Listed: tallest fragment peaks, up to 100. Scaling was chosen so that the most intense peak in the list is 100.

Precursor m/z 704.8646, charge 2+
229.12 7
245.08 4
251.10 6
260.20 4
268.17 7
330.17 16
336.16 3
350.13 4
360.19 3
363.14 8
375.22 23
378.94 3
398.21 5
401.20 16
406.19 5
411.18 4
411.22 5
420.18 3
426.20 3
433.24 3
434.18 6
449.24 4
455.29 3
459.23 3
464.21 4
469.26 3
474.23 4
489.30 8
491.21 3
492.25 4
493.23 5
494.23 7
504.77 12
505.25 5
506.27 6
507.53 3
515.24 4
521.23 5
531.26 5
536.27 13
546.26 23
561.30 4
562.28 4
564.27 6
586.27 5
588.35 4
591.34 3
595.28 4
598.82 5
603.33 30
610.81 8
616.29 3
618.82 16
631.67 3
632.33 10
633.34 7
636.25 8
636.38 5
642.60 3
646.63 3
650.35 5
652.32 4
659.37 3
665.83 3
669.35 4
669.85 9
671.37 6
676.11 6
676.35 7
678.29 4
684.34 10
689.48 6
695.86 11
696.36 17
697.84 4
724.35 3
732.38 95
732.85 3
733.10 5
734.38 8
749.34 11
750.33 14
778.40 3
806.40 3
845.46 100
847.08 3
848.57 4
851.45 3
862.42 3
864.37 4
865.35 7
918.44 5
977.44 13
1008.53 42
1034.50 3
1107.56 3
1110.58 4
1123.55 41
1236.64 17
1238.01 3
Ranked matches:
1. ATLDYLEDIDLK (99%)
Modified residues: none | Mass error: +0.9 ppm | Intensity explained: 58% | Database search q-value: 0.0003 | Neutral mass: 1407.715 Da
Peak annotations: internal ED = 245.08, y2 = 260.20, b3-H2O = 268.17, internal TLD = 330.17, y3 = 375.22, b4 = 401.20, internal YLE = 406.19, internal TLDY = 493.23, y8++ = 504.77, a5 = 536.27, b5-H2O = 546.26, y9++ = 562.28, b5 = 564.27, y5 = 603.33, y10++ = 618.82, y11++ = 669.35, precursor-H2O++ = 695.86, precursor-NH3++ = 696.36, y6 = 732.38, a7 = 778.40, b7 = 806.40, y7 = 845.46, y8 = 1008.53, b9 = 1034.50, y9 = 1123.55, y10 = 1236.64

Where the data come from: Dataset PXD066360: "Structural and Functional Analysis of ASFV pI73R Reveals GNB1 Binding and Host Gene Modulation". Species: Sus scrofa domesticus. Sample conditions: strain: WSL (wild boar lung cell line); material: cells; genotype: overexpression of ASFV pI73R-GFP. Cleaved with trypsin. Tandem mass spectra were obtained on timsTOF Pro.